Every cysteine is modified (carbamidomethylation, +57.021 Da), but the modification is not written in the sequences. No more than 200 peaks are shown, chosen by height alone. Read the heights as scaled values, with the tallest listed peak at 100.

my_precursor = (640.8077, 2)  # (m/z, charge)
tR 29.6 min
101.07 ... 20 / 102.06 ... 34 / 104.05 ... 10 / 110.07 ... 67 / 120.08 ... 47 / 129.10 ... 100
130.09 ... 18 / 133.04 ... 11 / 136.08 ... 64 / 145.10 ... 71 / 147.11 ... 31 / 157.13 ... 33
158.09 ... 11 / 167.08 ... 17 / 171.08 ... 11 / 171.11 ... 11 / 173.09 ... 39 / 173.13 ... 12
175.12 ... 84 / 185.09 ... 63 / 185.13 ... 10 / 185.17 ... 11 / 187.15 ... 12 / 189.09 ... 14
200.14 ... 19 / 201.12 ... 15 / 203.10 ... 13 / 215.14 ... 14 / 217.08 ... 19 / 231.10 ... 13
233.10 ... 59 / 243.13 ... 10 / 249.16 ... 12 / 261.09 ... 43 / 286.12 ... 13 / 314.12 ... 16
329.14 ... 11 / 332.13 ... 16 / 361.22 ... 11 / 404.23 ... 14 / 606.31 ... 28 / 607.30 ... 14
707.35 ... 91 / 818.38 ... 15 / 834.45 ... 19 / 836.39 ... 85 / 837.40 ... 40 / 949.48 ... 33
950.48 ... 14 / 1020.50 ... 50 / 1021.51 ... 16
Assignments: 175.12 [y1] | 404.23 [y3] | 606.31 [y5] | 707.35 [y6] | 836.39 [y7] | 949.48 [y8] | 261.09 [b2] | 332.13 [b3] | 158.09 [y1-17] | 818.38 [y7-18] | 314.12 [b3-18] | 102.06 [a1] | 233.10 [a2] | 145.10 [int TA-28] | 157.13 [int AL-28] | 173.09 [int TA] | 185.13 [int AL] | 203.10 [int ET-28] | 215.14 [int LE-28] | 231.10 [int ET] | 243.13 [int LE] | 101.07 [Q immonium] | 104.05 [M immonium] | 837.40 [y7 iso1] | 950.48 [y8 iso1]
Ranking:
- EMALETAMTQR (99%)
Mods: none | Elemental formula: C51H89N15O19S2 | Explained intensity: 54% | Backbone bonds with an ion: 7 of 10 | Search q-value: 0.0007 | Observed mass: 1279.601 Da | Order taken from the database: E1-M2, A7-M8, T9-Q10

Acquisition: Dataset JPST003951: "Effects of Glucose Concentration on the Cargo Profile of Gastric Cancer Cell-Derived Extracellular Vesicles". Species sampled: Mus musculus. The study asks how glucose availability shapes the cargo of extracellular vesicles released by gastric cancer cells. GAN-KP mouse gastric cancer cells were cultured in normal glucose, high glucose or long-term high glucose (a model of chronic diabetes), and EVs from the conditioned media were profiled by proteomics and transcriptomics. The sample: strain: GAN-KP gastric cancer cells; material: extracellular vesicles from conditioned medium. Proteolysis: trypsin. Measurements were performed with Q Exactive as the instrument.